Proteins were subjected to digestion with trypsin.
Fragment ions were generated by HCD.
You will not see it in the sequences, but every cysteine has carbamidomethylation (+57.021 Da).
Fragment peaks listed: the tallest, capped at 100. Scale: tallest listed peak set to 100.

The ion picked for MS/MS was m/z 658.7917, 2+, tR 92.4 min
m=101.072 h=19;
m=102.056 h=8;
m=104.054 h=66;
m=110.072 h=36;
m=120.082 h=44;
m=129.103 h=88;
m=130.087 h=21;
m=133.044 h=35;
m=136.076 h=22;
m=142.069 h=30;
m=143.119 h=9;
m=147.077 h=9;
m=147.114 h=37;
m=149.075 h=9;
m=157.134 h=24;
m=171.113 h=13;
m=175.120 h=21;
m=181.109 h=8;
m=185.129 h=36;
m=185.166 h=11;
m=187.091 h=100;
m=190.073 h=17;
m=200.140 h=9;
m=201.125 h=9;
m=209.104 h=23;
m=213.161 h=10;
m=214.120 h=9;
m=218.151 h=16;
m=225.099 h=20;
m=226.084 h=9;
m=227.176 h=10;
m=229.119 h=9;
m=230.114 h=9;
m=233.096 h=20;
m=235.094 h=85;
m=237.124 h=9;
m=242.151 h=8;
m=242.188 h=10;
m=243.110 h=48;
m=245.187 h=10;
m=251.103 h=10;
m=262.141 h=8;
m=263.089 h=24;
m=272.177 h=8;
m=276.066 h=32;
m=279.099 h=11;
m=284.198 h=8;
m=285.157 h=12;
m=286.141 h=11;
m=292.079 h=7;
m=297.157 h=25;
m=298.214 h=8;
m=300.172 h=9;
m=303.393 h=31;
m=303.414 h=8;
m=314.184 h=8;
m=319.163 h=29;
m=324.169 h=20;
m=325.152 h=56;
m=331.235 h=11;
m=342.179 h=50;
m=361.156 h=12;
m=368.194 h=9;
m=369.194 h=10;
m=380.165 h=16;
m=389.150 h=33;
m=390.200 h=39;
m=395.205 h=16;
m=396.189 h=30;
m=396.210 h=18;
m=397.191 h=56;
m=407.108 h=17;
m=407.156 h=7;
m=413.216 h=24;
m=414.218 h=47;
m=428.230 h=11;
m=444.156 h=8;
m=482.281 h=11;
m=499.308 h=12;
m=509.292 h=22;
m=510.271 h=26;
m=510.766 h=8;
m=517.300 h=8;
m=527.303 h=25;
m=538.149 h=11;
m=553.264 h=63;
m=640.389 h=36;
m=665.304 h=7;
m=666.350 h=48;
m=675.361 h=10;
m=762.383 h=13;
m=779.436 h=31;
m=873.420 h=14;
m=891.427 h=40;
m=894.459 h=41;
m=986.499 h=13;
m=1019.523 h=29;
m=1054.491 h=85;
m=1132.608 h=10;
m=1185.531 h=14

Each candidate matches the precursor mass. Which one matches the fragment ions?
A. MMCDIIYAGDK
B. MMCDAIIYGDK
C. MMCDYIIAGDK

A
Matched b and y ions: 12 for A, 9 for B and 10 for C.

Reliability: 99%
Peak identities: 104.054 immonium M, 129.103 y1-H2O, 130.087 y1-NH3, 133.044 immonium C(cam), 136.076 immonium Y, 147.114 y1, 235.094 a2, 262.141 y2, 263.089 b2, 319.163 y3, 389.150 int CDI, 390.200 y4, 407.108 int MCD, 407.156 int YAGD, 538.149 b4, 553.264 y5, 666.350 y6, 779.436 y7, 894.459 y8, 1054.491 y9, 1185.531 y10